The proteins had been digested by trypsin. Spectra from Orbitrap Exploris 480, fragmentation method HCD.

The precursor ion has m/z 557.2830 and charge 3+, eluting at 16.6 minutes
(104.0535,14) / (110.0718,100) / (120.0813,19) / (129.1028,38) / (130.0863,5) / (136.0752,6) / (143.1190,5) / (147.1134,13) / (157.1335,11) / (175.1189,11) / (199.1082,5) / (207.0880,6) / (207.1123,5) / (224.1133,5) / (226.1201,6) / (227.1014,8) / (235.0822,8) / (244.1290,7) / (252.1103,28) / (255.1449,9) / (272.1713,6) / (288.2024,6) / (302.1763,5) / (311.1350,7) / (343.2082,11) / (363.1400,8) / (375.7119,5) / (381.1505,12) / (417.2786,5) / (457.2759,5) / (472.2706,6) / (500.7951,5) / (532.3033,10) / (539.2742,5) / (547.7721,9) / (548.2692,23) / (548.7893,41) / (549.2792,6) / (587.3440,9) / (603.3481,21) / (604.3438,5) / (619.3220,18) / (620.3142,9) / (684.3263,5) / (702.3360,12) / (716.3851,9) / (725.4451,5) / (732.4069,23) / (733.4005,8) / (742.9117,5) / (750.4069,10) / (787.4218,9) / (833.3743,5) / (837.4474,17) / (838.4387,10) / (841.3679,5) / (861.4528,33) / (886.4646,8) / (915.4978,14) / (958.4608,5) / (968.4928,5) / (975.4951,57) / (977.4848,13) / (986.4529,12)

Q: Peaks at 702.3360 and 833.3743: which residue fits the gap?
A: Gap: 131.0383 | Match: methionine (M) | Residue mass: 131.0405

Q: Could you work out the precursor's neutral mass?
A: From (m/z − 1.00728) × 3 we get 1668.827 Da.

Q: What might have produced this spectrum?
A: DKINSGSMSFADAAKK
Estimated probability: 0.99
Competing matches: none found

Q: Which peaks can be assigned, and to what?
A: 104.0535 -> imm. M | 120.0813 -> imm. F | 129.1028 -> y1-H2O | 130.0863 -> y1-NH3 | 147.1134 -> y1 | 226.1201 -> b2-H2O | 227.1014 -> b2-NH3 | 244.1290 -> b2 | 302.1763 -> y6++ | 375.7119 -> y7++ | 417.2786 -> y4 | 532.3033 -> y5 | 547.7721 -> y11-H2O++ | 548.2692 -> y11-NH3++ | 603.3481 -> y6 | 684.3263 -> b7-H2O | 702.3360 -> b7 | 732.4069 -> y7-H2O | 733.4005 -> y7-NH3 | 750.4069 -> y7 | 833.3743 -> b8 | 837.4474 -> y8 | 968.4928 -> y9
Probable co-eluting peptide: HNEIFEAPR [z=2] - 175.1189 -> y1 | 252.1103 -> b2 | 272.1713 -> y2 | 343.2082 -> y3 | 381.1505 -> b3 | 619.3220 -> y5 | 975.4951 -> y8